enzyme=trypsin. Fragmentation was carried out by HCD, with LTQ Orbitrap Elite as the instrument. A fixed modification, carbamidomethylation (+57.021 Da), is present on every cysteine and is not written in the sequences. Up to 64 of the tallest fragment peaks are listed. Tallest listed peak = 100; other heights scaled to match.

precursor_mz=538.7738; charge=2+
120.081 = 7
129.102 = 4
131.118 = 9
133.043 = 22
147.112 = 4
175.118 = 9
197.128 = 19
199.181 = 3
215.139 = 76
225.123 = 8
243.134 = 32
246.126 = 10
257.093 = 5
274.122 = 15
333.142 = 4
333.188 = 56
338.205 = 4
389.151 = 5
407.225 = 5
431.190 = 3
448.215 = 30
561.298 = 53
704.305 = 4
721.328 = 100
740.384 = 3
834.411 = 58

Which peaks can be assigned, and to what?
m/z 721.33: y6
m/z 215.14: a2
m/z 834.41: y7
m/z 333.19: y3
m/z 561.30: y5
m/z 243.13: b2
m/z 448.22: y4
m/z 133.04: imm(C(cam))
m/z 274.12: int. LC
m/z 246.13: int. LC-CO
m/z 175.12: y1
m/z 225.12: b2-H2O
m/z 389.15: int. CLD
m/z 338.21: b3-H2O
m/z 704.31: y6-NH3
m/z 431.19: y4-NH3

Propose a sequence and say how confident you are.
ELLCLDGTR
ID confidence: almost certain, 99%

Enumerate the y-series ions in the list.
y1, y3, y4, y5, y6 and y7.